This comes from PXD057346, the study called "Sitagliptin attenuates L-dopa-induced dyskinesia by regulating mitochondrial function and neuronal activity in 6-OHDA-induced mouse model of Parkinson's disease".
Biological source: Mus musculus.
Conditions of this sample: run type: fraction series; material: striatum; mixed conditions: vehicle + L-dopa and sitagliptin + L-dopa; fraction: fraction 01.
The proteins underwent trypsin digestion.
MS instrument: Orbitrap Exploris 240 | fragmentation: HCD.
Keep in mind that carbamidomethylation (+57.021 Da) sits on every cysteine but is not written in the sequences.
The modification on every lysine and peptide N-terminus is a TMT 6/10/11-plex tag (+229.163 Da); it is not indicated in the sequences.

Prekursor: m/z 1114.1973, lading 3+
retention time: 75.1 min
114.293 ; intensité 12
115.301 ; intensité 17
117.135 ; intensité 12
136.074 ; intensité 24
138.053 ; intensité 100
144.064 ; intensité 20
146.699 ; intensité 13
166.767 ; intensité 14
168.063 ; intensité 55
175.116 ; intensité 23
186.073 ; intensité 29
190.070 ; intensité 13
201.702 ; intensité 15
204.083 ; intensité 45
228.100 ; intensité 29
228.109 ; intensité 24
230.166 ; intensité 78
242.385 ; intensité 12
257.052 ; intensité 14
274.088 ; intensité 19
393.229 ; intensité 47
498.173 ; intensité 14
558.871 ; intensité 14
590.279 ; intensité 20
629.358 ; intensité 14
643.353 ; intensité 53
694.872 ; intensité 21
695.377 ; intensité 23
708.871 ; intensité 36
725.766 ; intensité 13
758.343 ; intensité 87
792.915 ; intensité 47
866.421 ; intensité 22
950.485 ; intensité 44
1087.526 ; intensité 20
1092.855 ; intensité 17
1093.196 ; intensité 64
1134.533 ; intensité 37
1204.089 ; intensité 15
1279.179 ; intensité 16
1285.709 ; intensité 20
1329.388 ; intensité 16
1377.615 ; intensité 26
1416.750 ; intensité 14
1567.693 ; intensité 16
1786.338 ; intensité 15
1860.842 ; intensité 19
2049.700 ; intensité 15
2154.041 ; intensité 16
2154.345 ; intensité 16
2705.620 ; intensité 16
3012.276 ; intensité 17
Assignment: YYSDIGKMPAISDQDM[+15.9949]NAYLAEQSR
Confidence: fairly confident, 90%
Modified residues: oxidation on M16
Molecular formula: C139[13C]8H228N34[15N]2O48S2
Monoisotopic mass: 3339.6157 Da
Share of listed intensity explained: 44%
Source protein: Plexin-A4 (Plxna4, Q80UG2)
Residues: 1813-1837
Stretches of unproven order: Y2-D4, I5-K7, P9-A10, I11-D13, Q14-A18, Y19-L20, A21-S24
Annotation: y(1) (175.116), y(5) (590.279), y(7) (866.421), b(1) (393.229), b(4) (758.343), b(7) (1285.709), b(7)²⁺ (643.353), b(8) (1416.750), b(8)²⁺ (708.871), b(10)²⁺ (792.915), b(13)²⁺ (950.485), y(10)-CH4SO (1134.533), y(12)-CH4SO (1377.615), y(17)-CH4SO (1860.842), parent-CH4SO³⁺ (1092.855), Y immonium (136.074), tag ion (230.166)